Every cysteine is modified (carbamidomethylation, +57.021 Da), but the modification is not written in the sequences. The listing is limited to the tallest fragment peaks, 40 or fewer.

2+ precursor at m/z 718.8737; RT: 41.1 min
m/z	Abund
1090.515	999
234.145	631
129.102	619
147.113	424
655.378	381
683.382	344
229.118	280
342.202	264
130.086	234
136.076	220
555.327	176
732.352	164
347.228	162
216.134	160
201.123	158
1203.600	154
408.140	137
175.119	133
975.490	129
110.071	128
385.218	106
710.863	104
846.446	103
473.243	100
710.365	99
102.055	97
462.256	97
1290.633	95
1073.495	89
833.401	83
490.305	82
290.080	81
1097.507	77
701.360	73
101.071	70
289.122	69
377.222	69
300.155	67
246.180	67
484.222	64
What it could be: {"RVEGIQYEDISK": "very strong"}
Elemental formula: C62H101N17O22
Calculated mass: 1435.7307 Da
Precursor mass error: +1.5 ppm
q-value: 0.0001
Source protein: DNA/RNA-binding protein KIN17 (KIN, O60870)
Position in protein: 380-391
Protein's organism: Homo sapiens
Assignments: 101.071 immonium Q, 102.055 immonium E, 129.102 y(1)-H2O+, 130.086 y(1)-NH3+, 136.076 immonium Y, 147.113 y(1)+, 201.123 IS internal, 216.134 y(2)-H2O+, 234.145 y(2)+, 300.155 EGI internal, 347.228 y(3)+, 385.218 b(3)+, 408.140 YED internal, 462.256 y(4)+, 555.327 b(5)+, 683.382 b(6)+, 710.365 parent-NH3++, 710.863 parent-NH3++ isotope, 846.446 b(7)+, 975.490 b(8)+, 1073.495 b(9)-NH3+, 1090.515 b(9)+, 1203.600 b(10)+, 1290.633 b(11)+
Probable second peptide in the scan: VEITYTPSDGTQK, 2+, precursor 719.86. Ions: 229.118 b(2)+, 342.202 b(3)+, 732.352 y(7)+, 833.401 y(8)+, 1097.507 y(10)+

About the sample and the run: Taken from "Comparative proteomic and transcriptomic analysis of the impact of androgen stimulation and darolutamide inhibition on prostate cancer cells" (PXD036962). Species of origin: Homo sapiens. Experimental condition: strain: VCaP; material: prostate cancer cell line. Digest: trypsin. MS instrument: Q Exactive Plus | fragmentation: HCD.